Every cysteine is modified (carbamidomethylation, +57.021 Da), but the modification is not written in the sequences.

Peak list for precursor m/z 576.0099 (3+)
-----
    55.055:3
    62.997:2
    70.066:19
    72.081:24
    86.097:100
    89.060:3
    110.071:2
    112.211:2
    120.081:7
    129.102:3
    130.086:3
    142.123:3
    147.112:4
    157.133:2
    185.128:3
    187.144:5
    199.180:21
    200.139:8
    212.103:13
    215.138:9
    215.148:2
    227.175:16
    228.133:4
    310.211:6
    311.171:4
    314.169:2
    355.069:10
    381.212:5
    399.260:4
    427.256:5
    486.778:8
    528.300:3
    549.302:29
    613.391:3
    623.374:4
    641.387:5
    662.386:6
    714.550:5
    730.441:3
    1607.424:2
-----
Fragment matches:
| m/z | ion |
|---|---|
| 86.10 | imm. L/I |
| 549.30 | y(5) |
| 72.08 | imm. V |
| 199.18 | LI-CO internal |
| 70.07 | imm. P |
| 227.18 | LI internal |
| 212.10 | PN internal |
| 215.14 | b(2) |
| 486.78 | y(9)^2 |
| 120.08 | imm. F |
| 662.39 | y(6) |
| 310.21 | b(3)-H2O |
| 187.14 | a(2) |
| 641.39 | b(6) |
| 381.21 | y(3) |
| 427.26 | LIEA internal |
| 311.17 | PNV internal |
| 623.37 | b(6)-H2O |
| 147.11 | y(1) |
| 613.39 | a(6) |
| 130.09 | y(1)-NH3 |
| 185.13 | AL internal |
| 129.10 | y(1)-H2O |
| 157.13 | AL-CO internal |
| 314.17 | IEA internal |
Candidates: {"ITLIEALPNVLPAFSK": "90%"}
Monoisotopic mass: 1725.0077 Da | Matched intensity: 84% | Cleavages seen: 7 of 15 | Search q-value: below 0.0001 | Organism: Cryptococcus neoformans | Neutral mass: 1725.008 Da

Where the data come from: The sample derives from Cryptococcus neoformans VNI. Proteins were proteolysed with trypsin. Data were collected on Q Exactive HF.